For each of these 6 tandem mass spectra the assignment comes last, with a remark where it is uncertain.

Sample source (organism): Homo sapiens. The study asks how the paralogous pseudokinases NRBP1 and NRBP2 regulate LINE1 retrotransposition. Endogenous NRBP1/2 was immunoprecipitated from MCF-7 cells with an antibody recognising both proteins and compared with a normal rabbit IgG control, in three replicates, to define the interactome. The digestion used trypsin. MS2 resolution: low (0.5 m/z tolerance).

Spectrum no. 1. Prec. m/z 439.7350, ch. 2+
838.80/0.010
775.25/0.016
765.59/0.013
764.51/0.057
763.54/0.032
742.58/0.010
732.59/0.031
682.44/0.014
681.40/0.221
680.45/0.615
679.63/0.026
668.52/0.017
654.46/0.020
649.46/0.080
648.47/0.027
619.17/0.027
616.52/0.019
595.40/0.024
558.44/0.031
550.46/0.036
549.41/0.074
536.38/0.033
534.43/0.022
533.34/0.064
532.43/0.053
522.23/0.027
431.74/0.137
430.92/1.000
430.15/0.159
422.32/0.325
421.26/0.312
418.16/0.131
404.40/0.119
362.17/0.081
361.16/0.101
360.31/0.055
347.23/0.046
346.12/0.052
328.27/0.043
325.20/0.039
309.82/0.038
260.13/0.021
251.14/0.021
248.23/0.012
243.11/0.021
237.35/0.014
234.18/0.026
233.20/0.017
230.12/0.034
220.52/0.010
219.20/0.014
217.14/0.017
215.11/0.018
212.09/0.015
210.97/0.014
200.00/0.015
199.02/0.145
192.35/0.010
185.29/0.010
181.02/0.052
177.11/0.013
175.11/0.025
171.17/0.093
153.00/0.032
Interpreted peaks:
430.92,precursor-H2O^2
680.45,y6
681.40,y6 iso1
199.02,b2
418.16,y4
171.17,a2
533.34,y5
532.43,b5
346.12,b3
181.02,b2-H2O
328.27,b3-H2O
619.17,b6
534.43,y5 iso1
243.11,y2-NH3
260.13,y2
Putative peptide: [Acetyl]-GVFDASLK (favoured)

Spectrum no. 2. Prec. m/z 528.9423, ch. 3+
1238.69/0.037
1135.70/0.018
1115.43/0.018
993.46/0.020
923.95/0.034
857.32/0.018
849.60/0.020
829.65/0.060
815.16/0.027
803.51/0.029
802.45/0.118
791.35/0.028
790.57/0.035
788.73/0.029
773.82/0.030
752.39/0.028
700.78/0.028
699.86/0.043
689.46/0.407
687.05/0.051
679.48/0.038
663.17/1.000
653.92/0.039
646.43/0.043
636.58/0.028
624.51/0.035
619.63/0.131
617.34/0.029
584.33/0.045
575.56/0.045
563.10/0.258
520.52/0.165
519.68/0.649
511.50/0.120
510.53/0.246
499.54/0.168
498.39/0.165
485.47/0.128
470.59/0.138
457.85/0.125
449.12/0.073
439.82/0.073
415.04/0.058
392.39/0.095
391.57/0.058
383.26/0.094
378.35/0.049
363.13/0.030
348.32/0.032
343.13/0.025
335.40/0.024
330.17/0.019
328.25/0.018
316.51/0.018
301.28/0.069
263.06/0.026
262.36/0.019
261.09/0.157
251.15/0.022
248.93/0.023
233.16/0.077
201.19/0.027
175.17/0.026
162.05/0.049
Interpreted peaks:
663.17,y12^2
519.68,y4
689.46,y6
563.10,y10^2
520.52,y4 iso1
261.09,b2
470.59,y8^2
619.63,y11^2
802.45,y7
392.39,b7^2
383.26,b7-H2O^2
233.16,a2
162.05,a1
646.43,b6
348.32,b3
803.51,y7 iso1
175.17,y1
Putative peptide: [Delta:H(2)C(2)]-YASINAHLGIEQSR (probable)
Residues the ladder does not order: Y1-A2, N5-A6, G9-I10, E11-S13

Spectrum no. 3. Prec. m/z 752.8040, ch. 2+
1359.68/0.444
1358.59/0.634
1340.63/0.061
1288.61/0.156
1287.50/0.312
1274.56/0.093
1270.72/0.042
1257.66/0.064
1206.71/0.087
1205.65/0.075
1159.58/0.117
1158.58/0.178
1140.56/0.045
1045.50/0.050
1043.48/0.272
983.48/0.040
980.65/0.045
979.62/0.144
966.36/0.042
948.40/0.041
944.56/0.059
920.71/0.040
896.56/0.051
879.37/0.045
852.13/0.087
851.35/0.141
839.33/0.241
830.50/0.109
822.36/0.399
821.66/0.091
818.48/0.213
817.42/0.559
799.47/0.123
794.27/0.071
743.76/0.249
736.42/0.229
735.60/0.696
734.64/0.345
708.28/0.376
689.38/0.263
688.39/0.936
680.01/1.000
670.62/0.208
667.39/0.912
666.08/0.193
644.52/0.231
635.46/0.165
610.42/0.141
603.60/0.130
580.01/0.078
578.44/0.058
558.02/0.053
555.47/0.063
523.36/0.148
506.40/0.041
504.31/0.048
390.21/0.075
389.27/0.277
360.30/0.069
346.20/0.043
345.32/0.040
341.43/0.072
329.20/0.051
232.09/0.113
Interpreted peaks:
680.01,b11^2
688.39,y6
1358.59,b11
817.42,b6
1359.68,b11 iso1
1287.50,b10
1043.48,b8
689.38,y6 iso1
743.76,precursor-H2O^2
644.52,b10^2
818.48,b6 iso1
1158.58,b9
1288.61,b10 iso1
799.47,b6-H2O
1159.58,b9 iso1
1340.63,b11-H2O
896.56,b7-H2O
329.20,y3-H2O
1140.56,b9-H2O
Putative peptide: LTW[Dioxidation]HSC[Carbamidomethyl]PEDEAQ (outside chance)

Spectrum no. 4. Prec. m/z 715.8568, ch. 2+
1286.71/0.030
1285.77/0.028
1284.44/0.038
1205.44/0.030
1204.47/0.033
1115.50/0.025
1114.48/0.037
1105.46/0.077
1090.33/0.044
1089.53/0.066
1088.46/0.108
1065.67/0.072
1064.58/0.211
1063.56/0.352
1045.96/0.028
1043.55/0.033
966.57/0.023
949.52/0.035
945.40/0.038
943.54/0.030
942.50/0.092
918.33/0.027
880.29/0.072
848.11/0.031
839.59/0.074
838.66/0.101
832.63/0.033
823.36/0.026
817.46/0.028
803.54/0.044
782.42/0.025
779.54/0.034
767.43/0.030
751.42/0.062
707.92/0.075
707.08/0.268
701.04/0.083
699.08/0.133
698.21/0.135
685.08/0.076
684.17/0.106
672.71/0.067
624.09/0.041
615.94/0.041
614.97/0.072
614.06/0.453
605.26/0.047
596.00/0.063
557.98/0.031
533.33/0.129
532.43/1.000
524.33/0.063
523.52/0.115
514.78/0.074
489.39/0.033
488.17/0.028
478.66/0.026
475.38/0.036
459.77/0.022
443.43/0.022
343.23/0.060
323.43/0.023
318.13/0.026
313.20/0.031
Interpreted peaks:
532.43,y9^2
614.06,y10^2 or y5
1063.56,y9
707.08,precursor-H2O^2
1064.58,y9 iso1
523.52,y9-H2O^2
1088.46,b9
838.66,y7
1089.53,b9 iso1
751.42,y6
343.23,y3
945.40,b8
949.52,y8-NH3
817.46,b7
966.57,y8
Putative peptide: GFYPQSHQE[Methyl]PVK (probable)
Chemical formula: C66H95N17O19 | Species: Homo sapiens | Residues the ladder does not order: G1-Y3, P10-K12

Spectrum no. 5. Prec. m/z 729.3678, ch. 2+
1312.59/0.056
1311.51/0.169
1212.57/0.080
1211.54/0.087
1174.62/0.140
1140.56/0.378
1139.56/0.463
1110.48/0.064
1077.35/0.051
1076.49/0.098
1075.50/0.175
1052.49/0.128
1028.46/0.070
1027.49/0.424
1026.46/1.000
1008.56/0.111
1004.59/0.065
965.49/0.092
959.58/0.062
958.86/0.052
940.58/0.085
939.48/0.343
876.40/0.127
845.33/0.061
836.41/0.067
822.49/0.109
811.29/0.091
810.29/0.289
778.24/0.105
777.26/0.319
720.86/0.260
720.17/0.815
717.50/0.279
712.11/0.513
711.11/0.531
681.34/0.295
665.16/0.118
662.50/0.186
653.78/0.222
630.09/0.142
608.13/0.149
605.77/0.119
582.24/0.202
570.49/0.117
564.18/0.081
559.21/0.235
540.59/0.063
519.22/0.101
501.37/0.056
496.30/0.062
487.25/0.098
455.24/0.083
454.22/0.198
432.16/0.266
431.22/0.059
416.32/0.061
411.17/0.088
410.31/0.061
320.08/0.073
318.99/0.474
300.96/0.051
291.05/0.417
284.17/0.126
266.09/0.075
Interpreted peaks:
1026.46,y9
720.17,precursor-H2O^2
318.99,b2
1139.56,y10
1027.49,y9 iso1
291.05,a2
1140.56,y10 iso1
939.48,y8
777.26,b6
681.34,y6
810.29,y7
432.16,b3
582.24,y5
454.22,y4
1075.50,b9
1311.51,b11
1174.62,b10
876.40,b7
284.17,y2
570.49,y10^2
778.24,b6 iso1
519.22,b4
1076.49,b9 iso1
811.29,y7 iso1
940.58,y8 iso1
455.24,y4 iso1
564.18,y5-H2O
266.09,y2-H2O
1004.59,b8
501.37,b4-H2O
1312.59,b11 iso1
300.96,b2-H2O
Putative peptide: [Delta:H(2)C(2)]-EYLSEEVQAVHK (favoured)

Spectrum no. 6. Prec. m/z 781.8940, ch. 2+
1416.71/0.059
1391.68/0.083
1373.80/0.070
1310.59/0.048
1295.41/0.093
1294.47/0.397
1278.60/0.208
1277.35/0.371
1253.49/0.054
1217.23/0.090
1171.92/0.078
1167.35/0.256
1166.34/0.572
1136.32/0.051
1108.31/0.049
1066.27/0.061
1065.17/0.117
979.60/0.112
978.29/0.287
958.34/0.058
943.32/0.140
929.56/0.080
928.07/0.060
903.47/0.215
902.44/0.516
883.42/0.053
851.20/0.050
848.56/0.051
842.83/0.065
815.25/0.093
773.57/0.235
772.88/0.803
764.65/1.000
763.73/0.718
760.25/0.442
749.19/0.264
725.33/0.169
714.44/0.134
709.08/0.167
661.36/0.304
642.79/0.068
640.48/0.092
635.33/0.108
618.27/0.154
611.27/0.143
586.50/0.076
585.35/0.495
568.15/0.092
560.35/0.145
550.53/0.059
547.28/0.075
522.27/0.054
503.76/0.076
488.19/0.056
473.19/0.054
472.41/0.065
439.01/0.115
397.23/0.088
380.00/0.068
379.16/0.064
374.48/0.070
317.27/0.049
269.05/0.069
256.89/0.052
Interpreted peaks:
772.88,precursor-H2O^2
1166.34,y10
902.44,y8
585.35,y5
1294.47,y11
661.36,b5
978.29,b8
1167.35,y10 iso1
903.47,y8 iso1
709.08,b12^2
714.44,y6
1065.17,y9
1295.41,y11 iso1
815.25,y7
568.15,y5-NH3
397.23,b3
586.50,y5 iso1
269.05,b2
380.00,b3-NH3
379.16,b3-H2O
1066.27,y9 iso1
1416.71,b12
488.19,y4
Putative peptide: [Delta:H(2)C(2)]-NKQTYSTEPNNLK (probable)
Species: Homo sapiens | Residues the ladder does not order: N1-K2, N10-L12